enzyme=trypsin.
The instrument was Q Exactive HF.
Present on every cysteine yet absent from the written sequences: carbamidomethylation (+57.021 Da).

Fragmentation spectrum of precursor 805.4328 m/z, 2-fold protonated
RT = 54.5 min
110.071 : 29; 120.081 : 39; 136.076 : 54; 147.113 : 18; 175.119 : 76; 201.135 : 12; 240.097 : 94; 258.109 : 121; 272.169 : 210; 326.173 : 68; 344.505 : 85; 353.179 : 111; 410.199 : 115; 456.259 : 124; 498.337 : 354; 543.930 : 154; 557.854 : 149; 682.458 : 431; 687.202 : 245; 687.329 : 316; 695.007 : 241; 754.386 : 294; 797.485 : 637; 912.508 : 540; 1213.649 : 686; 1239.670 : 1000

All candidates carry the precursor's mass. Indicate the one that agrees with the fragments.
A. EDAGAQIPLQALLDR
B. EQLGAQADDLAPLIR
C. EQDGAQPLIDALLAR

EQLGAQADDLAPLIR, choice B. Matched b and y ions per candidate: 1 for A, 7 for B and 2 for C.

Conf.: 0.99
Fragment matches: {"y1": 175.12, "y4": 498.34, "y6": 682.46, "y7": 797.49, "y8": 912.51, "y12": 1239.67, "b2": 258.11, "b2-18": 240.10, "b3-18": 353.18, "b4-18": 410.20}